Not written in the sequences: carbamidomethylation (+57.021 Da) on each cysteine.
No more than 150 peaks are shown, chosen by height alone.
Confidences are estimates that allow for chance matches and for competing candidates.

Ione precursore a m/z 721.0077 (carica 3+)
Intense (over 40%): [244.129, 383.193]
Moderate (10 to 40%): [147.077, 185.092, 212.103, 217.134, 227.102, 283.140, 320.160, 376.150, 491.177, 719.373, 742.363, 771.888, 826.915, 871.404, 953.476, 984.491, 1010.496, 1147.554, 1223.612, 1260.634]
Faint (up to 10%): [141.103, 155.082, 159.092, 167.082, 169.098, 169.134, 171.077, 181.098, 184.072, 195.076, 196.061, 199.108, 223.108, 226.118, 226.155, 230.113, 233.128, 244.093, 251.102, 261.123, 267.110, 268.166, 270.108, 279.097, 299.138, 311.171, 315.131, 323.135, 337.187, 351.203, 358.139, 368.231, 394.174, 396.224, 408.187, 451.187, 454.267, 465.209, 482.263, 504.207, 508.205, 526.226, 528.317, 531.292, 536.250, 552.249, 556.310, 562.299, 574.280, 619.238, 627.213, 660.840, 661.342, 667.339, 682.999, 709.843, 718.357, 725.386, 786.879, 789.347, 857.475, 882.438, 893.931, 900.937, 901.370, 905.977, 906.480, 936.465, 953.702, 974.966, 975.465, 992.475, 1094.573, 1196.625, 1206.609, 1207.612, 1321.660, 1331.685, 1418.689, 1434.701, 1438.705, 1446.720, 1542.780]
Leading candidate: DPYDQPNAIYIERHEPFG
Certainty: 99%
Alternatives: none found
Mods: none
Formula: C98H137N25O31
Monoisotopic mass: 2159.9912 Da
Matched intensity: 37%
Backbone bonds with an ion: 12 of 17
From protein: Sortilin-related receptor (Sorl1, O88307)
Position in protein: 256-273
Observed mass: 2160.001 Da
Order not shown by the fragments: D1-P2, P6-N7, R13-E15, F17-G18
Identified fragments:
  1147.554 y9
  320.160 y3
  185.092 a2
  771.888 y13++
  984.491 y8
  283.140 internal PNA
  376.150 b3
  871.404 y7
  491.177 b4
  1260.634 y10
  826.915 y14-H2O++
  742.363 y6
  1542.780 y13
  223.108 y2
  619.238 b5
  975.465 y16++ M+1
  358.139 b3-H2O
  1331.685 y11
  396.224 internal PNAI
  901.370 b8
  974.966 y16++
  504.207 internal PYDQ
  195.076 b2-H2O
  552.249 internal ERHE
  574.280 y9++
  562.299 internal YIER

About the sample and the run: The study identifies MHC class II peptides from Francisella tularensis presented by mouse bone marrow-derived dendritic cells infected with the LVS strain or its dsbA deletion mutant, with lipopolysaccharide-stimulated uninfected cells as controls. It also compares the proteomes of in vitro cultured LVS and LVS dsbA mutant bacteria by label-free quantitation. Peptides analyzed as is, no protease digest. Note that the instrument was Q Exactive.